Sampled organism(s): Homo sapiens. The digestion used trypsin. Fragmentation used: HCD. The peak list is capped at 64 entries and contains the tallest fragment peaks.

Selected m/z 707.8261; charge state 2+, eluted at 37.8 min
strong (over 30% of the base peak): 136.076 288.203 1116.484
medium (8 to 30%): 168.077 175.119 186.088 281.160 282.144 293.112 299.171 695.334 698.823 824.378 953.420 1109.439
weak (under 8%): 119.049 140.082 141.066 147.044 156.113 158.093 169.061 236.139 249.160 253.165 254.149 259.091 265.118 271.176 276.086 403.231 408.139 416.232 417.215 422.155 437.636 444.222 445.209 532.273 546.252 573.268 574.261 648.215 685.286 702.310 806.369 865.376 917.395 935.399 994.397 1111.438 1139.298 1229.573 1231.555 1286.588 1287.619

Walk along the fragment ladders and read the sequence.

From precursor m/z 707.8261 and charge 2+, the neutral mass comes to 1413.638 Da.

y series, C-terminal end first, starting from the mass of water plus a proton (19.018):
y1 175.119: +156.101 = R
y2 288.203: +113.084 = L/I
y3 403.231: +115.028 = D
y4 532.273: +129.042 = E
y5 695.334: +163.061 = Y
y6 824.378: +129.044 = E
y7 953.420: +129.042 = E
y8 1116.484: +163.064 = Y
y9 1229.573: +113.089 = L/I
y10 1286.588: +57.015 = G
From the last y ion to the intact peptide (MH+): 128.06 = Q

b-ion ladder, read starting at the N-terminus, from a single proton (1.007):
b2 186.088: +185.081 = possibly A + N, or G + Q
b3 299.171: +113.083 = L/I

Peptide: QGIYEEYEDIR | calculated mass: 1413.641 Da. The masses do not tell L from I, so that choice is not read from the ladders.

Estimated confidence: 0.99
Peak assignments: {"y1": 175.12, "y2": 288.20, "y3": 403.23, "y4": 532.27, "y5": 695.33, "y6": 824.38, "y7": 953.42, "y8": 1116.48, "y9": 1229.57, "y10": 1286.59, "b2": 186.09, "b3": 299.17, "y6-H2O": 806.37, "b2-H2O": 168.08, "b2-NH3": 169.06, "b3-H2O": 281.16, "b3-NH3": 282.14, "b4-H2O": 444.22, "b4-NH3": 445.21, "b5-H2O": 573.27, "b6-H2O": 702.31, "b7-H2O": 865.38, "b9-H2O": 1109.44, "a2": 158.09, "a3": 271.18, "precursor-H2O^2": 698.82, "int EE": 259.09, "int YE-CO": 265.12, "int YE": 293.11, "int YED": 408.14, "int YEE": 422.16, "immonium Y": 136.08}